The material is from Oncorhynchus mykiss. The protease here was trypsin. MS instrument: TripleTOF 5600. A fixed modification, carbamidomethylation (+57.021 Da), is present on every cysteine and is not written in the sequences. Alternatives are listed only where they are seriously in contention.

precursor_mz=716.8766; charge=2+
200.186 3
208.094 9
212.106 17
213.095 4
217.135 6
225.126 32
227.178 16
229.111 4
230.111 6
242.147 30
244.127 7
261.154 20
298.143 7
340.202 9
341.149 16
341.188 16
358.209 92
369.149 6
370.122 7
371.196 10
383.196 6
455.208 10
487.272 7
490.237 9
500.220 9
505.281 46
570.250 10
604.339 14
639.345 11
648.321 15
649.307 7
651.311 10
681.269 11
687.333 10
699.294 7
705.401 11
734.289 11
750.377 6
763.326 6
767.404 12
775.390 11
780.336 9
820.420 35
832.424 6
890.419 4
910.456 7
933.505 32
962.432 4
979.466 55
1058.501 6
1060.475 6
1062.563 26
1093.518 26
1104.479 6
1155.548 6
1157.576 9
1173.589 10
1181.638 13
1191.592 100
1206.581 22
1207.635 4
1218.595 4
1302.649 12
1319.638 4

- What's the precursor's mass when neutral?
  Taking the proton mass 1.00728 off the m/z and then multiplying by 2 gives 1431.739 Da.

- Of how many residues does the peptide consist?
  12 residues in total.

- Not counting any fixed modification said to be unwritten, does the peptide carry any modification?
  Modifications to report: none.

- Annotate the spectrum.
  y10: 1191.592
y3: 358.209
y4: 505.281
y7: 820.420
y8: 933.505
b2-NH3: 225.126
b2: 242.147
y9: 1062.563
y2: 261.154
y3-NH3: 341.188
y5: 604.339
y6: 705.401
y10-H2O: 1173.589
y11-H2O^2: 651.311
b3: 371.196
b8-H2O: 910.456
y2-NH3: 244.127
b9-NH3: 1058.501
b10-NH3: 1155.548
y11: 1319.638

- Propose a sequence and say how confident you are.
  LQEEIDTVFPNK (prob. 90%)

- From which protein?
  Cytochrome P450 3A27 (cyp3a27, O42563), residues 336 to 347 (shared; other genes: 17).

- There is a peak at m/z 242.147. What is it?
  The identity of the m/z 242.147 peak is b2: the first 2 residues (LQ), charge 1+.

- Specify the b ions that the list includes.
  b2 and b3.